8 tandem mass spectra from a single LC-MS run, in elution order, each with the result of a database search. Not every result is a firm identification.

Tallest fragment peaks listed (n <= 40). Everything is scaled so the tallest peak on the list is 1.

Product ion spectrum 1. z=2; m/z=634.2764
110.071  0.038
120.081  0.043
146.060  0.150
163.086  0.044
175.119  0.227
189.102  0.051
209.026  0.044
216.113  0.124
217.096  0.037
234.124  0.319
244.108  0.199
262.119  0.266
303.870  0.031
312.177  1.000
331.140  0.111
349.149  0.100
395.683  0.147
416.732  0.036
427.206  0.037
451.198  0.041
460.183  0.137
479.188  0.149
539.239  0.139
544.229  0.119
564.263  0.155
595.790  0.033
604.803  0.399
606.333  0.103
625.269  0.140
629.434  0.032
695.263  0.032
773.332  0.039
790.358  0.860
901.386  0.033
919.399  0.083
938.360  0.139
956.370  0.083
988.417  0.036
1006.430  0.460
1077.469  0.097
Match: W[+3.9949]ASEPEHDHR (confidence 90%)
Labelled peaks: 110.071 immonium H; 163.086 a1; 175.119 y1; 234.124 a2; 244.108 b2-H2O; 262.119 b2; 312.177 y2; 331.140 b3-H2O; 349.149 b3; 395.683 y6^2; 427.206 y3; 451.198 y7-H2O^2; 460.183 b4-H2O; 479.188 internal PEHD; 539.239 y9^2; 564.263 y4; 625.269 prec-H2O^2; 773.332 y6-NH3; 790.358 y6; 901.386 y7-H2O; 919.399 y7; 938.360 b8-H2O; 956.370 b8; 988.417 y8-H2O; 1006.430 y8; 1077.469 y9

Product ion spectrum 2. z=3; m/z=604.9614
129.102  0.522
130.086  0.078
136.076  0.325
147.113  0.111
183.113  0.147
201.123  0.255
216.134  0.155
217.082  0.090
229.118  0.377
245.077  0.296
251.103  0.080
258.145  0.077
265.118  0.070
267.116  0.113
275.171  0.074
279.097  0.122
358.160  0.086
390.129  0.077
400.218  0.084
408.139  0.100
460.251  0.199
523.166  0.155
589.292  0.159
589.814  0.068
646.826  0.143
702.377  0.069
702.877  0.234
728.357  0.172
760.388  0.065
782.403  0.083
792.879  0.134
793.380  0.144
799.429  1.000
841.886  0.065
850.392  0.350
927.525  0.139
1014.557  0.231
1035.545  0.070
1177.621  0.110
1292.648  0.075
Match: IDEYDYSKPIQ[+0.9840]GQQK (confidence 98%)
Labelled peaks: 129.102 y1-H2O; 130.086 y1-NH3; 136.076 immonium Y; 147.113 y1; 201.123 a2; 216.134 internal SK; 217.082 internal DE-CO; 229.118 b2; 245.077 internal DE; 251.103 internal YS; 258.145 y2-NH3; 275.171 y2; 279.097 internal YD; 358.160 b3; 390.129 internal DEY-H2O; 400.218 y7^2; 408.139 internal DEY; 460.251 y4; 523.166 internal DEYD; 589.292 y5; 646.826 y11^2; 702.377 y6; 728.357 y12^2; 782.403 y7-NH3; 792.879 y13^2; 793.380 y13^2 isotope; 799.429 y7; 841.886 y14-NH3^2; 850.392 y14^2; 927.525 y8; 1014.557 y9; 1177.621 y10; 1292.648 y11

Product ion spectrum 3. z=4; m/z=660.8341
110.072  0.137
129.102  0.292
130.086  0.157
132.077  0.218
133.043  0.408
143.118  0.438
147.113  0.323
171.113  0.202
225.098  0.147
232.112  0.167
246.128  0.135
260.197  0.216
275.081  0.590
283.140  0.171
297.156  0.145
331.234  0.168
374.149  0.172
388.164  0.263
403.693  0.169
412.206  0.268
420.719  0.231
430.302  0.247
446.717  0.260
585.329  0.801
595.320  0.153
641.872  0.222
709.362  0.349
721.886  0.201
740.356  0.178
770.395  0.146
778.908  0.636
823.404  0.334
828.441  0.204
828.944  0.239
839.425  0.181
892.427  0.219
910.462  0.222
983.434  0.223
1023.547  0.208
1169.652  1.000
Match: AVSHSLNNC[+57.0215]VNC[+57.0215]LPGQKDVDVALK as its M+2 isotope (confidence 99%)
Labelled peaks: 110.072 immonium H; 129.102 y1-H2O; 130.086 y1-NH3; 133.043 immonium C(cam); 143.118 a2; 147.113 y1; 171.113 b2; 225.098 internal SH; 260.197 y2; 275.081 internal NC[+57.0215]; 283.140 internal PGQ; 331.234 y3; 374.149 internal NC[+57.0215]V; 388.164 internal NC[+57.0215]L; 403.693 b8-NH3^2; 412.206 b8^2; 430.302 y4; 585.329 y11^2; 595.320 b6; 641.872 y12^2; 709.362 b7; 721.886 y13^2; 770.395 y14-NH3^2; 778.908 y14^2; 823.404 b8; 828.441 y15^2; 828.944 y15^2 isotope; 983.434 b9; 1169.652 y11

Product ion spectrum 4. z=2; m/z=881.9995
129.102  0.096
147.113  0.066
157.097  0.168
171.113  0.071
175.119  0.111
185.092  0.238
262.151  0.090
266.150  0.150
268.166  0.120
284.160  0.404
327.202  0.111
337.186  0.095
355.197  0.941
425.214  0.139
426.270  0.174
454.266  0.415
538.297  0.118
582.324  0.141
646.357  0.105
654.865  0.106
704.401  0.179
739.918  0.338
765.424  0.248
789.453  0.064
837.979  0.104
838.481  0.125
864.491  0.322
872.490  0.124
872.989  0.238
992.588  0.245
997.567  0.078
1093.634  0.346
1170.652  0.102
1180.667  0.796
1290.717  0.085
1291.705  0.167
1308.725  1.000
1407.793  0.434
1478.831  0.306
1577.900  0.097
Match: SPVAVQSTKVNLLYSR as its M+1 isotope (confidence 99%)
Labelled peaks: 157.097 a2; 171.113 internal VA; 175.119 y1; 185.092 b2; 262.151 y2; 266.150 b3-H2O; 268.166 internal PVA; 284.160 b3; 327.202 a4; 337.186 b4-H2O; 355.197 b4; 425.214 y3; 426.270 a5; 454.266 b5; 538.297 y4; 582.324 b6; 646.357 y11-NH3^2; 654.865 y11^2; 704.401 y12^2; 739.918 y13^2; 765.424 y6; 789.453 y14^2; 837.979 y15^2; 838.481 y15^2 isotope; 864.491 y7; 872.490 prec-H2O^2; 872.989 prec-NH3^2; 992.588 y8; 997.567 b10; 1093.634 y9; 1180.667 y10; 1290.717 y11-H2O; 1291.705 y11-NH3; 1308.725 y11; 1407.793 y12; 1478.831 y13; 1577.900 y14

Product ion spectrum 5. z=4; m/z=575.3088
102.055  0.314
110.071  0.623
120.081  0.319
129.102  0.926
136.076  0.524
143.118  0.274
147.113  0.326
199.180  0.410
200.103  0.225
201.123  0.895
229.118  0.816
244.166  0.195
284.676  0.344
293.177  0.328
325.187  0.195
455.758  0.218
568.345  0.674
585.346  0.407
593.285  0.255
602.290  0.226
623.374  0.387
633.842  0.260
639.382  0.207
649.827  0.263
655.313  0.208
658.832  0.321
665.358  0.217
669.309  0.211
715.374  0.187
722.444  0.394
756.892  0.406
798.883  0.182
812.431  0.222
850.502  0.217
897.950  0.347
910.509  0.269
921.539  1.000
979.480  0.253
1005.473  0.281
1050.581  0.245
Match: VAPEEHPTLLTEAPLN[+0.9840]PKANR (confidence 45%)
Labelled peaks: 102.055 immonium E; 110.071 immonium H; 143.118 a2; 293.177 y5^2; 455.758 y8^2; 585.346 y5; 910.509 y8

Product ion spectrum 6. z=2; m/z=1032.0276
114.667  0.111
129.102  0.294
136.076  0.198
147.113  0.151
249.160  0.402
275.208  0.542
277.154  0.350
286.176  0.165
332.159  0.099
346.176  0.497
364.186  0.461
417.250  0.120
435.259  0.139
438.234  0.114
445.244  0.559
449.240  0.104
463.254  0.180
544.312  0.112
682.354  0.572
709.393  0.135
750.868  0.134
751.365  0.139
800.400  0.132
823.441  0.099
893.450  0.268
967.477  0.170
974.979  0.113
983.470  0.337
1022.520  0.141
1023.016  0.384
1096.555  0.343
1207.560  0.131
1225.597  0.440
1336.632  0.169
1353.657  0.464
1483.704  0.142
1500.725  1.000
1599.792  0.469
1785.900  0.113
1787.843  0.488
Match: LYSVVFQEIC[+57.0215]NRYDKK as its M+1 isotope (confidence 99%)
Labelled peaks: 129.102 y1-H2O; 136.076 immonium Y; 147.113 y1; 249.160 a2; 275.208 y2; 277.154 b2; 286.176 internal SVV; 346.176 b3-H2O; 364.186 b3; 435.259 a4; 445.244 b4-H2O; 449.240 internal YSVV; 463.254 b4; 544.312 b5-H2O; 709.393 b6; 750.868 y11^2; 751.365 y11^2 isotope; 800.400 y12^2; 823.441 y6; 893.450 y14^2; 974.979 y15^2; 983.470 y7; 1022.520 prec-H2O^2; 1023.016 prec-NH3^2; 1096.555 y8; 1225.597 y9; 1336.632 b11-NH3; 1353.657 b11; 1483.704 y11-NH3; 1500.725 y11; 1599.792 y12; 1785.900 y14; 1787.843 b14

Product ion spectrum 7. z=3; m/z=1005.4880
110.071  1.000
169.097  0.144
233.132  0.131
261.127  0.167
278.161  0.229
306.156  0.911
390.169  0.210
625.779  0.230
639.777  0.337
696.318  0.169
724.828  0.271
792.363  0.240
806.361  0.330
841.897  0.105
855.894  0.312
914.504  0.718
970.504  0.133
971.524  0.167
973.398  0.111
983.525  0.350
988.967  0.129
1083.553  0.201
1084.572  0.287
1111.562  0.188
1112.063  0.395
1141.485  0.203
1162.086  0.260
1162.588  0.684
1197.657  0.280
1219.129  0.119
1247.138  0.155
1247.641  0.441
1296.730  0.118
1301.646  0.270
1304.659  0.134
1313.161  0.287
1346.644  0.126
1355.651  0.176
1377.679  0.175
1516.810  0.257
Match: unidentified

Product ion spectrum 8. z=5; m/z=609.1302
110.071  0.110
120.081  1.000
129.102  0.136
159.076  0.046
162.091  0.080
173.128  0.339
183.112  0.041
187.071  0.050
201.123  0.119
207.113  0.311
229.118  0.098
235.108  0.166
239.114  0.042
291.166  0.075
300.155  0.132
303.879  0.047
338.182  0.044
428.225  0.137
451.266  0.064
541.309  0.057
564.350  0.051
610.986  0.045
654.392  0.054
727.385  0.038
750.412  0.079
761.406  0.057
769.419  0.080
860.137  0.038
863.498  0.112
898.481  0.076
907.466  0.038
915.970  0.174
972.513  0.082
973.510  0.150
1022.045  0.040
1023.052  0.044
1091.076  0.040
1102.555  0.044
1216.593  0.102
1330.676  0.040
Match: FSLDALITHVLPFEKINEGFDLLHSGK as its M+1 isotope (confidence 99%)
Labelled peaks: 110.071 immonium H; 120.081 immonium F; 129.102 y1-H2O; 159.076 internal DA-CO; 173.128 internal SL-CO; 183.112 internal SL-H2O; 187.071 internal DA; 201.123 internal SL; 207.113 a2; 229.118 internal LD; 235.108 b2; 239.114 internal TH; 291.166 y3; 300.155 internal LDA; 338.182 internal THV; 428.225 y4; 451.266 internal ITHV; 541.309 y5; 610.986 y16^3; 654.392 y6; 727.385 y19^3; 769.419 y7; 860.137 y23^3; 898.481 y24^3; 907.466 y16-NH3^2; 915.970 y16^2; 972.513 y17^2; 973.510 y9; 1022.045 y18^2; 1102.555 y10; 1216.593 y11

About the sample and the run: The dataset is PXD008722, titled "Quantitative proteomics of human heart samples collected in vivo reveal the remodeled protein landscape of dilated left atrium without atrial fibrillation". Source organism: Homo sapiens. Proteins were digested with trypsin. Mass spectrometer: Q Exactive. Fragmentation method: HCD.